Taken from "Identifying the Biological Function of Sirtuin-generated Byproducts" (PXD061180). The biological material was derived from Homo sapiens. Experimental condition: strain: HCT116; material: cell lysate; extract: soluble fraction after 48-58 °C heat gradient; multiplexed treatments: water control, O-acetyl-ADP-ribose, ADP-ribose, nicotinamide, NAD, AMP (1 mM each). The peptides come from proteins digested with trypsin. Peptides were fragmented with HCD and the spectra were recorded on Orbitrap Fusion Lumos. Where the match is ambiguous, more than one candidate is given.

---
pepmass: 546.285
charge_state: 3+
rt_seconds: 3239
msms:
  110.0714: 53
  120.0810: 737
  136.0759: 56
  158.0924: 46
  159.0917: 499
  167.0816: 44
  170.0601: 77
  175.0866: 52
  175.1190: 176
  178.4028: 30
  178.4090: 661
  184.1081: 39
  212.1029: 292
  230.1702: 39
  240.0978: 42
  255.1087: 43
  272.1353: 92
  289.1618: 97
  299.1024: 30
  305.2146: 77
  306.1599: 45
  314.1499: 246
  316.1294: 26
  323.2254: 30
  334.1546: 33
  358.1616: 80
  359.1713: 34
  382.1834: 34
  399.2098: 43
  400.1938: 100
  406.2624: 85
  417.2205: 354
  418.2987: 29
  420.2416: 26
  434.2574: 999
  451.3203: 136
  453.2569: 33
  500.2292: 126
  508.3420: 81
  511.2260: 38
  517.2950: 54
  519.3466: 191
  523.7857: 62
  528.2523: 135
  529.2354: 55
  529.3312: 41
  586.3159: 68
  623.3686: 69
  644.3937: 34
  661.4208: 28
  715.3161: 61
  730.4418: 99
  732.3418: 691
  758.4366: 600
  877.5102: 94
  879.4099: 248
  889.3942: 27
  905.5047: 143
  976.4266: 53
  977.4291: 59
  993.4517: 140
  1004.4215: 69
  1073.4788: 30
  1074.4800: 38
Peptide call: [TMTpro]-ELPNFWEQNR
Confidence: secure
Mods: a TMTpro tag on the N-terminus | Molecular formula: C68[13C]7H110N18[15N]2O21 | Monoisotopic mass: 1635.8330 Da | Bonds covered: 7 of 9 | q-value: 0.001 | Protein match: Carboxypeptidase D (CPD, O75976) | Location: 773-782 | Organism: Homo sapiens | Measured neutral mass: 1635.833 Da
Explained peaks:
175.1190 y1
289.1618 y2
417.2205 y3
732.3418 y5
879.4099 y6
993.4517 y7
434.2574 b1
644.3937 b3
758.4366 b4
905.5047 b5
158.0924 y1-17
272.1353 y2-17
399.2098 y3-18
400.1938 y3-17
528.2523 y4-18
529.2354 y4-17
715.3161 y5-17
358.1616 y5-17(2+)
976.4266 y7-17
1073.4788 y8-17
529.3312 b2-18
406.2624 a1
519.3466 a2
730.4418 a4
877.5102 a5
184.1081 int PN-28
212.1029 int PN
306.1599 int FW-28
316.1294 int WE
334.1546 int FW
359.1713 int PNF
120.0810 imm. F
159.0917 imm. W
305.2146 intact tag
977.4291 y7-17 M+1
1074.4800 y8-17 M+1